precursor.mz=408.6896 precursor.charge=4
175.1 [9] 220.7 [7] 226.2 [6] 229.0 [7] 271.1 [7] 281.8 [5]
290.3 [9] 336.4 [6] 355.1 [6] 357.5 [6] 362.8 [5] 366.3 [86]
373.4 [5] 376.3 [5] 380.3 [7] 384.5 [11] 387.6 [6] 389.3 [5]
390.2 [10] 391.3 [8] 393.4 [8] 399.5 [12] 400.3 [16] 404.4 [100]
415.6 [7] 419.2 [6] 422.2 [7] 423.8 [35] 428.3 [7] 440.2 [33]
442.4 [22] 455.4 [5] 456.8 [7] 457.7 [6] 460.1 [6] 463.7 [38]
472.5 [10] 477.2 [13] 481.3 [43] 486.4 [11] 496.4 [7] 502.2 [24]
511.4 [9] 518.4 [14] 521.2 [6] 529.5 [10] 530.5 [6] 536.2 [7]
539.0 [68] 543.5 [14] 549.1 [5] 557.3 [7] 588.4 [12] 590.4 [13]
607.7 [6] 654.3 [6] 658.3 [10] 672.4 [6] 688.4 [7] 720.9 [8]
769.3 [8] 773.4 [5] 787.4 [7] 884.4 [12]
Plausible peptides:
1) QDGRVDDDGRVEDR	0.99
Modifications: none; Elemental formula: C62H102N24O28; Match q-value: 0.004; Order taken from the database: G3-R4, G9-R10
Fragment assignments:
ion	m/z
p-H2O 4+	404.4
y6 2+	366.3
y9 2+	539.0
y8 2+	481.3
y12 3+	463.7
y7 2+	423.8
b4-NH3	440.2
y13 3+	502.2
b8-H2O 2+ or b12-H2O 3+	442.4
y4	518.4
y10 2+	588.4
y8-H2O 2+	472.5
y1	175.1
y2	290.3
y3	419.2
b2-H2O	226.2

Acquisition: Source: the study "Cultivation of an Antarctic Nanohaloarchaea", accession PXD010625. Enzymatic digestion was performed using trypsin. MS/MS acquired on Orbitrap Fusion Lumos. MS2 resolution: low (0.5 m/z tolerance).